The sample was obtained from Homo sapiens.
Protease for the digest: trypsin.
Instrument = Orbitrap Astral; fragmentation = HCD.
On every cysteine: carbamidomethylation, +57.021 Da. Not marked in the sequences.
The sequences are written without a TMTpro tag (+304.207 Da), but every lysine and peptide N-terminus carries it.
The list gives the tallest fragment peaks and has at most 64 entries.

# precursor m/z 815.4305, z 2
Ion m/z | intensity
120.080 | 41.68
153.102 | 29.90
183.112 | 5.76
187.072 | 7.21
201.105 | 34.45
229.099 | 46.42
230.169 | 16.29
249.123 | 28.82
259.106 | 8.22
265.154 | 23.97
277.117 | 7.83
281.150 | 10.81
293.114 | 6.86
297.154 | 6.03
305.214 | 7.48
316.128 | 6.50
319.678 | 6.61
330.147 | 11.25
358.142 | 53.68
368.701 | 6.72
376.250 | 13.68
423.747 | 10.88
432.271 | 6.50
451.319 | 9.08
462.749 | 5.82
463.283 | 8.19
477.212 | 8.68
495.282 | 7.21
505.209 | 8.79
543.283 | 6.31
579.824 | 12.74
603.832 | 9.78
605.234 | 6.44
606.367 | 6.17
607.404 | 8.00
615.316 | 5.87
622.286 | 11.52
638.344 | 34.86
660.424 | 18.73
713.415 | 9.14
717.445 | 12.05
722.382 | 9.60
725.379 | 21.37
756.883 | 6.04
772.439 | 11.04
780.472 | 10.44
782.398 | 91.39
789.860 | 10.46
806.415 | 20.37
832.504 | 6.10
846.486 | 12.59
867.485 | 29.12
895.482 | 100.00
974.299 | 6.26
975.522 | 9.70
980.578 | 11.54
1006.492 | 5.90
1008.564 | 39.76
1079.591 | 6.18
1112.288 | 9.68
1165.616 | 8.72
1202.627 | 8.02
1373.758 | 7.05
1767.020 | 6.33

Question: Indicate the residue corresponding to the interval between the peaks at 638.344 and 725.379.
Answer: A residue mass of 87.032, that of serine (S), matches the observed gap of 87.035.

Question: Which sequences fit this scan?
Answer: AFDSGIIPMEFV (99%)

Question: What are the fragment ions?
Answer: 265.15 [y2], 622.29 [y5], 376.25 [b1], 638.34 [b3], 725.38 [b4], 782.40 [b5], 895.48 [b6], 1008.56 [b7], 867.49 [a6], 806.42 [precursor-H2O(2+)], 358.14 [internal-PME], 505.21 [internal-PMEF], 120.08 [immonium F], 305.21 [intact tag]

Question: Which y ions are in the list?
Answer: y2 and y5.

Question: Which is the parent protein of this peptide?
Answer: ATP-citrate synthase (ACLY, P53396), residues 949 to 960.

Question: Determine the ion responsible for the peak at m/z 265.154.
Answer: m/z 265.154 is identified as y2, representing the last 2 residues (FV), charge 1+.

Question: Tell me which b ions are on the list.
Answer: b1, b3, b4, b5, b6 and b7.